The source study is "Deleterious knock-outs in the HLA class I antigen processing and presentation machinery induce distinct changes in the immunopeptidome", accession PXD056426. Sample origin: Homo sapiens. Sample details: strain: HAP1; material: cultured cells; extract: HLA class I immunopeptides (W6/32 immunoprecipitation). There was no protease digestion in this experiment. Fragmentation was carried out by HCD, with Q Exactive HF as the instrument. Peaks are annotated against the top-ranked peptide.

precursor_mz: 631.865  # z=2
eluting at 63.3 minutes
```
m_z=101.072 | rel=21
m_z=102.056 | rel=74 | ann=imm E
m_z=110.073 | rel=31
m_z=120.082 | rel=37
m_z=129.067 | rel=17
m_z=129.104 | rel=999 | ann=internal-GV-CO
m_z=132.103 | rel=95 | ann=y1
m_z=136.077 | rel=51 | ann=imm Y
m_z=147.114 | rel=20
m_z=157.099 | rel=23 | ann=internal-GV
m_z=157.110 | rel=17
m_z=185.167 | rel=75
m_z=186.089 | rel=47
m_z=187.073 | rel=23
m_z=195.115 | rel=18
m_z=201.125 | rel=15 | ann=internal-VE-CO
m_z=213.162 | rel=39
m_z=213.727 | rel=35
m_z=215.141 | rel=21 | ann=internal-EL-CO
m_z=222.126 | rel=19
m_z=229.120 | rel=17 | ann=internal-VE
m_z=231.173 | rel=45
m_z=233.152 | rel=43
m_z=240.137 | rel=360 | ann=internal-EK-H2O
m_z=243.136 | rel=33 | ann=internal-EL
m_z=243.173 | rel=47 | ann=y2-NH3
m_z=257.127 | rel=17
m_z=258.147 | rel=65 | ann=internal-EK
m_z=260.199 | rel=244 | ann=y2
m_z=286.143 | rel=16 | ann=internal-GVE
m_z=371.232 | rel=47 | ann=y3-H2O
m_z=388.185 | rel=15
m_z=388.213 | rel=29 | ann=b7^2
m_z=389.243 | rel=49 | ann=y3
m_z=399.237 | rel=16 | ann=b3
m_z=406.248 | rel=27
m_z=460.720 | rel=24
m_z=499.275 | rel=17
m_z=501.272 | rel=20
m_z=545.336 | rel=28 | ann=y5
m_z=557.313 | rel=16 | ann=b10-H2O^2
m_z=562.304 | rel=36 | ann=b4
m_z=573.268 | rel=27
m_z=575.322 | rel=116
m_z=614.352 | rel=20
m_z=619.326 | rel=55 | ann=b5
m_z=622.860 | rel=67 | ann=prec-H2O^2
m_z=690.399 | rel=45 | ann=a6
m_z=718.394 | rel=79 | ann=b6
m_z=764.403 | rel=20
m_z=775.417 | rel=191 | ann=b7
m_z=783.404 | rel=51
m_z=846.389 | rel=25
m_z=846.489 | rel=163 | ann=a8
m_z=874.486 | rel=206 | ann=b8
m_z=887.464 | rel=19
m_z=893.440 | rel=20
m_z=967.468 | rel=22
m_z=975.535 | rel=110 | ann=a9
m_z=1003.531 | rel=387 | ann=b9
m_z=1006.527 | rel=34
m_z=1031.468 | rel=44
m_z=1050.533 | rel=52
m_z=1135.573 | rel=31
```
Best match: RELYGVGVEKL [99%]
Mods: none | Elemental formula: C57H95N15O17 | Explained intensity: 77% | Backbone bonds with an ion: 8 of 10 | Species: Homo sapiens | Precursor neutral mass: 1261.715 Da | Order taken from the database: R1-L3